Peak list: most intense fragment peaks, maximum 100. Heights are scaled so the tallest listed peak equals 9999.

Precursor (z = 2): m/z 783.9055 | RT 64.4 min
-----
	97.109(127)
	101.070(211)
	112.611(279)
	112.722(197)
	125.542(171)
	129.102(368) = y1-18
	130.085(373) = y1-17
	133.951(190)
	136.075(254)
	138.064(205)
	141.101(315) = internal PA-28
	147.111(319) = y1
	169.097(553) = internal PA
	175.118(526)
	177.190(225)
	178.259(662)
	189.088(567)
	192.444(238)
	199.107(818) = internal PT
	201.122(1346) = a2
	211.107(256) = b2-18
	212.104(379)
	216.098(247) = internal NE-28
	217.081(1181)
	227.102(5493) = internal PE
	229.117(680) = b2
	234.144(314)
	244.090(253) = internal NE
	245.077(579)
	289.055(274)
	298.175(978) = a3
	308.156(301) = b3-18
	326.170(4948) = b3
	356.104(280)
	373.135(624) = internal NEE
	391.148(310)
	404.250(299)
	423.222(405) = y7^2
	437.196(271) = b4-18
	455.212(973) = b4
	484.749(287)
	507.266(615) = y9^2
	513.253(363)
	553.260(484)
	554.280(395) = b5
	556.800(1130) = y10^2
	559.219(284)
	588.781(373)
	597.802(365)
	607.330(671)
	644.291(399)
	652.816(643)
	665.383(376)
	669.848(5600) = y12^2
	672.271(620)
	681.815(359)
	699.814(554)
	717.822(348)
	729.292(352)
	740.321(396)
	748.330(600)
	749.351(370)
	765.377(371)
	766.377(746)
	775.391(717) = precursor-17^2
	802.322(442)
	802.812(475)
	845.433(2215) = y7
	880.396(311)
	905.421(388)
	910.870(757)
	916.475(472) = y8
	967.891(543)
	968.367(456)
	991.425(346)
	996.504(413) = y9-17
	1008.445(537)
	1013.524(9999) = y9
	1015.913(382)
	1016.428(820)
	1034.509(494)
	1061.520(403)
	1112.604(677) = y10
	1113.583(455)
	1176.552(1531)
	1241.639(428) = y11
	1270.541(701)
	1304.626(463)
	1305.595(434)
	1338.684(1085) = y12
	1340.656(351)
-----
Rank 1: EVPEVPAPTKNEEK
Conf.: confident, 99%
Modifications: none
Chemical formula: C68H111N17O25
Monoisotopic mass: 1565.7937 Da
Precursor mass error: +1.8 ppm
Intensity explained: 62%
Measured neutral mass: 1565.796 Da

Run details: Proteins were subjected to digestion with trypsin. Dissociation method: HCD.